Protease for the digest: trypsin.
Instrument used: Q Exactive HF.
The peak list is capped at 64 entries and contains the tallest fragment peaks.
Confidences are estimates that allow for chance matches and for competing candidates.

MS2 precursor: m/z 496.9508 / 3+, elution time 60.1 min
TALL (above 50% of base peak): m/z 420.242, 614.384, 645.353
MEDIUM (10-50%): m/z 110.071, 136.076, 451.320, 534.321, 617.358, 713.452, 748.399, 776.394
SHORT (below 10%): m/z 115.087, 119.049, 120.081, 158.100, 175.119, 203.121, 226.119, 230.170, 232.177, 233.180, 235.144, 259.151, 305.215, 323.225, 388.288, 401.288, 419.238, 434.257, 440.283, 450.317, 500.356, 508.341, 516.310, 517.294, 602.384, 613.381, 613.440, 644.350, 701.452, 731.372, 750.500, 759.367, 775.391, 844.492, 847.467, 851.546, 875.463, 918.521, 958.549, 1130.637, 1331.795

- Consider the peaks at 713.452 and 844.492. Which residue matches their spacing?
  With a residue mass of 131.040, methionine (M) matches the gap of 131.040.

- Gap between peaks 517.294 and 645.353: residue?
  Here the gap is 128.059, a match for glutamine (Q) with its residue mass of 128.059.

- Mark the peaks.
  451.320 -> y1 | 614.384 -> y2 | 713.452 -> y3 | 844.492 -> y4 | 420.242 -> b1 | 517.294 -> b2 | 645.353 -> b3 | 776.394 -> b4 | 875.463 -> b5 | 759.367 -> b4-17 | 617.358 -> a3 | 748.399 -> a4 | 847.467 -> a5 | 226.119 -> internal PQ | 136.076 -> Imm-Y | 305.215 -> tag ion

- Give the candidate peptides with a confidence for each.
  {"(+304.21)-DPQMVYK(+304.21)": "very strong"}

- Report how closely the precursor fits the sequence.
  Theoretical m/z = 496.9507, thus error = +0.2 ppm.